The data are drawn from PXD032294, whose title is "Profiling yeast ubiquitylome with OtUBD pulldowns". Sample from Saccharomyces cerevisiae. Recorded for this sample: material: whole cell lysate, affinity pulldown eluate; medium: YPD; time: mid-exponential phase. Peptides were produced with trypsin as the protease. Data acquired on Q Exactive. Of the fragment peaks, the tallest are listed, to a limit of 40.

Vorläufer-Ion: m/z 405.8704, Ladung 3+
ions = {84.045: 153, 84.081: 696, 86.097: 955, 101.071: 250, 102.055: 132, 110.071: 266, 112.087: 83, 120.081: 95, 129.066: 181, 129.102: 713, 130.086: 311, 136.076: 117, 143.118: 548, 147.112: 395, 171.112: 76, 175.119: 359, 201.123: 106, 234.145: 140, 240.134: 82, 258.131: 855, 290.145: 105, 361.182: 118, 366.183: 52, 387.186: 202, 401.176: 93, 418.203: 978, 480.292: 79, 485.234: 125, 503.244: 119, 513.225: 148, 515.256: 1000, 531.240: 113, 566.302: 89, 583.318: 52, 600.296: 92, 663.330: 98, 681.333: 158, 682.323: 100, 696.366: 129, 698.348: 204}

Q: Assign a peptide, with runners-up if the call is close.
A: GIKEDGTPGGER [confident]

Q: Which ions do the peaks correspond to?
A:
y5+ 515.256
y4+ 418.203
imm(L/I) 86.097
y5++ 258.131
imm(K-NH3) 84.081
a2+ 143.118
y1+ 175.119
imm(E-H2O) 84.045
imm(E) 102.055
y3+ 361.182
y4-NH3+ 401.176
b6+ 600.296
imm(R-NH3) 112.087
b2+ 171.112

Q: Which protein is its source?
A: Glutamine--tRNA ligase (GLN4, P13188), residues 358 to 369.

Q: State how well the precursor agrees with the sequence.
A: Computed m/z 405.8703, giving +0.2 ppm error.

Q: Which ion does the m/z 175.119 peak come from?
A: That peak, m/z 175.119, is y1+: the last residue (R), charge 1+.